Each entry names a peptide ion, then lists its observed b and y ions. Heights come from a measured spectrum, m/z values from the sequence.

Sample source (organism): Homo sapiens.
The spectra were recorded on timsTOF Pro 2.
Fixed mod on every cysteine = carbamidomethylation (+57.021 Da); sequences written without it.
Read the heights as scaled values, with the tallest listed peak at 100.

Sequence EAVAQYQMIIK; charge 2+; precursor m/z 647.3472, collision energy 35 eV
201.087 32 b2
260.197 54 y2
300.155 59 b3
371.193 36 b4
373.281 53 y3
504.321 30 y4
632.380 26 y5
795.443 62 y6
923.502 14 y7
994.539 100 y8

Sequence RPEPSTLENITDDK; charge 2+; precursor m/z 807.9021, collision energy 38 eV
262.140 65 y2
377.167 40 y3
478.214 100 y4
591.298 33 y5
668.336 10 b6
781.420 44 b7
910.463 25 b8

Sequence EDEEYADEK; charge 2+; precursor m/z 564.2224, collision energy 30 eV
245.077 27 b2
276.155 28 y2
374.119 25 b3
391.182 38 y3
462.219 60 y4
503.162 22 b4
625.283 100 y5
666.225 19 b5
737.262 5 b6
754.325 65 y6
852.289 9 b7
883.368 25 y7
998.395 20 y8

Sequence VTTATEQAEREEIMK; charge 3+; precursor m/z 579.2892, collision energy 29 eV
302.171 15 b3
373.208 11 b4
391.237 9 y3
467.737 25 y7 2+
474.256 23 b5
503.255 29 y8 2+
520.280 10 y4
567.285 33 y9 2+
631.806 5 y10 2+
649.323 4 y5
673.315 17 b12 2+
682.330 31 y11 2+
717.848 31 y12 2+
768.372 100 y13 2+
802.394 18 b8
805.424 9 y6
818.896 25 y14 2+
1005.503 5 y8
1133.562 9 y9
1262.604 19 y10

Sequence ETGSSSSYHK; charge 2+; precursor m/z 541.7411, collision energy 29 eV
284.172 84 y2
447.235 59 y3
534.267 82 y4
549.215 50 b6
621.299 100 y5
708.331 91 y6
795.363 65 y7
852.385 50 y8

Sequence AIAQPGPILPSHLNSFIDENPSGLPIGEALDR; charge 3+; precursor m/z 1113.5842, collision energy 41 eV
290.146 54 y2
384.224 76 b4
538.298 17 b6
612.833 68 y12 2+
660.331 36 y6
870.468 58 y8
983.552 19 y9
1058.047 100 b20 2+
1296.159 76 y24 2+

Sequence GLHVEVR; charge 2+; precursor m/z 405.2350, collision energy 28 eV
274.187 52 y2
308.172 40 b3
403.230 83 y3
407.240 57 b4
502.298 100 y4
536.283 68 b5
639.357 31 y5

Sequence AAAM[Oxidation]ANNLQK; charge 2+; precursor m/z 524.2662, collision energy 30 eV
214.119 20 b3
388.255 41 y3
502.298 26 y4
616.341 51 y5
660.277 39 b7
687.378 100 y6
773.361 21 b8
834.414 71 y7
901.420 40 b9
905.451 39 y8

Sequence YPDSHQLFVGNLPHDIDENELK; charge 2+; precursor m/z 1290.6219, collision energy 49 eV
463.182 80 b4
503.282 41 y4
600.241 100 b5
632.325 49 y5
728.300 45 b6
747.352 90 y6
860.436 22 y7
988.452 22 b8
1087.521 20 b9
1592.792 43 y14

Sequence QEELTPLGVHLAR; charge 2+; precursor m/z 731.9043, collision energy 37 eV
246.156 37 y2
258.108 18 b2
359.240 17 y3
387.151 37 b3
496.299 23 y4
500.235 52 b4
595.367 5 y5
601.283 22 b5
652.389 26 y6
698.336 21 b6
765.473 24 y7
862.526 100 y8
868.441 11 b8
963.573 23 y9
967.509 9 b9
1076.657 11 y10
1104.568 11 b10
1205.700 11 y11

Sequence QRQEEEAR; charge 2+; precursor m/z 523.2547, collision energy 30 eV
246.156 77 y2
375.199 100 y3
504.241 14 y4
542.268 30 b4
633.284 26 y5
671.311 13 b5
761.342 11 y6
800.353 26 b6
871.390 45 b7

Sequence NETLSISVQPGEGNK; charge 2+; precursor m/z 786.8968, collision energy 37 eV
244.093 15 b2
261.156 18 y2
318.177 11 y3
345.140 17 b3
447.220 12 y4
458.225 11 b4
504.241 12 y5
545.257 19 b5
601.294 100 y6
658.341 14 b6
729.353 15 y7
745.373 3 b7
828.421 11 y8
844.441 3 b8
915.453 22 y9
972.500 10 b9
1028.537 17 y10
1115.569 7 y11
1228.653 13 y12